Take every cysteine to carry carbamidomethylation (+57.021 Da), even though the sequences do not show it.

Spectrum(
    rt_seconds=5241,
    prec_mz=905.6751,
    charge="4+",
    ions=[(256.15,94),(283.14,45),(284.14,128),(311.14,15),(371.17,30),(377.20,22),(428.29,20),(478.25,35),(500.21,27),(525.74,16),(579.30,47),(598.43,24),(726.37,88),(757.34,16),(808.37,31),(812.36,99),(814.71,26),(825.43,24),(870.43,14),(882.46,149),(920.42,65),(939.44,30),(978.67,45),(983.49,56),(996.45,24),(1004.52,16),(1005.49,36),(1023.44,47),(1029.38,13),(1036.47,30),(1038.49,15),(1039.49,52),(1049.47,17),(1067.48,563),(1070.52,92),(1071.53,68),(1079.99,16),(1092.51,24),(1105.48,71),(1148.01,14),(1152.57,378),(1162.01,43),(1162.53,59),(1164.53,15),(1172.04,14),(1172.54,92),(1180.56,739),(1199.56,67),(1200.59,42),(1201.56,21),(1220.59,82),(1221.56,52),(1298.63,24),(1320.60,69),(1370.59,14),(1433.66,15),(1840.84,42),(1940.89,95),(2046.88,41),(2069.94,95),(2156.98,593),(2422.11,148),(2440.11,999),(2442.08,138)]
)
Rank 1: FYTERDPSAIPWSETGADYIVESTGVFTTTEK with a sodium ion in place of a proton (+21.982 Da) (unlocalised) (confidence 0.90)
Organism: Sordaria macrospora; Measured neutral mass: 3618.671 Da
Fragment matches: 256.15 is internal PW-CO, 283.14 is a(2), 284.14 is internal PW, 311.14 is b(2), 371.17 is internal PWS, 377.20 is y(3), 478.25 is y(4), 500.21 is internal PWSE, 579.30 is y(5), 726.37 is y(6), 812.36 is b(6), 825.43 is y(7), 882.46 is y(8), 920.42 is y(17)++, 983.49 is y(9), 996.45 is b(8), 1023.44 is b(18)++, 1039.49 is a(9), 1049.47 is b(9)-H2O, 1067.48 is b(9), 1070.52 is y(10), 1152.57 is a(10), 1162.53 is b(10)-H2O, 1172.04 is y(21)++, 1180.56 is b(10), 1199.56 is y(11), 1298.63 is y(12), 1940.89 is y(18), 2069.94 is y(19), 2156.98 is y(20), 2422.11 is y(22)-H2O, 2440.11 is y(22)

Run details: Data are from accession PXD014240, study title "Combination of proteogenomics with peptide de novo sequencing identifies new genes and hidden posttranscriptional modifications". The origin of the sample is Sordaria macrospora. Sample conditions: strain: R19027 (wild type); genotype: wild type; genome: PRJNA391581; material: mycelium; time: 7 days; medium: BMM liquid medium; method: trypsin digestion, pH 8. Proteins were digested with trypsin.